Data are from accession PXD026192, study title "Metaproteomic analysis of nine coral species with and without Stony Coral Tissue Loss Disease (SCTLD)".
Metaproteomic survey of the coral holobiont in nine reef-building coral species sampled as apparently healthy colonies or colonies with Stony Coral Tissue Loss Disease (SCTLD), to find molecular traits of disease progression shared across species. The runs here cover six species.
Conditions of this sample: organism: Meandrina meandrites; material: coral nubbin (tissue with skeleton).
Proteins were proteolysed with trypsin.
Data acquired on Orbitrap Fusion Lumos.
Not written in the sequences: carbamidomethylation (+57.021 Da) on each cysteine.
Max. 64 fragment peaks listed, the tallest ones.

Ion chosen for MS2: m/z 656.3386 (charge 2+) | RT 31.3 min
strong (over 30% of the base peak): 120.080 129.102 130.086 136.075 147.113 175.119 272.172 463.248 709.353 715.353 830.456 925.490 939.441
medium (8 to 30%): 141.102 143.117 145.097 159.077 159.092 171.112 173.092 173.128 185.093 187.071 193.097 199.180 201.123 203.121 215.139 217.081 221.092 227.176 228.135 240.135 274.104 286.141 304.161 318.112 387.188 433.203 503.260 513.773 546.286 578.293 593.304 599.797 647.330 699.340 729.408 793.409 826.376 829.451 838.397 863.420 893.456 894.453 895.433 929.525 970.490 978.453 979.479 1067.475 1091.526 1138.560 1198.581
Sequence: LGDTPLHSASWK (prob. 0.99)
Modified residues: none
Molecular formula: C59H90N16O18
Theoretical neutral mass: 1310.6619 Da
Explained intensity: 39%
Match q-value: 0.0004
Neutral mass: 1310.663 Da
Annotation:
129.102: y1-H2O
925.490: y8
147.113: y1
715.353: y6
463.248: y8²⁺
130.086: y1-NH3
286.141: b3
159.092: imm(W)
171.112: b2
513.773: y9²⁺
578.293: y5
647.330: prec-H2O²⁺
599.797: y11²⁺
979.479: b10
1198.581: y11
274.104: int. GDT
593.304: int. PLHSAS
387.188: b4
143.117: a2